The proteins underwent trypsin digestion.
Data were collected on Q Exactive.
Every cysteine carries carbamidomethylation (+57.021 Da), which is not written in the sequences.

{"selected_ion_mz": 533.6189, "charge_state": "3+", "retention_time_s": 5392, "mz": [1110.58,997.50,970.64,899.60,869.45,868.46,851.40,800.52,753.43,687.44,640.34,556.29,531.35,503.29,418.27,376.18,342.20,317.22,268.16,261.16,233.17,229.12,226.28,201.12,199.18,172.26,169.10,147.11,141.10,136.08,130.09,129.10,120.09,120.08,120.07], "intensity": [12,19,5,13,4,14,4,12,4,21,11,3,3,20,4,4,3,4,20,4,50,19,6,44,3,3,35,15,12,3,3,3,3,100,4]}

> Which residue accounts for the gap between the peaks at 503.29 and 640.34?
The residue matching the gap of 137.05 is histidine (H), residue mass 137.06.

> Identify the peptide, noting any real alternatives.
FLDILEDLHGEGIK
Match probability: 0.99
Close rivals: none found

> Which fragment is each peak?
120.08 (F immonium), 233.17 (a2), 201.12 (internal LD-CO), 503.29 (y5), 229.12 (internal LD), 997.50 (y9), 147.11 (y1), 868.46 (y8), 1110.58 (y10), 640.34 (y6), 261.16 (b2), 376.18 (b3), 317.22 (y3), 753.43 (y7), 129.10 (y1-H2O), 342.20 (internal LDI), 130.09 (y1-NH3)

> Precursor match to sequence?
Calculated m/z 533.6190 implies an error of -0.2 ppm.

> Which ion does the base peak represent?
The peak at m/z 120.08 belongs to F immonium, i.e. the immonium ion of phenylalanine.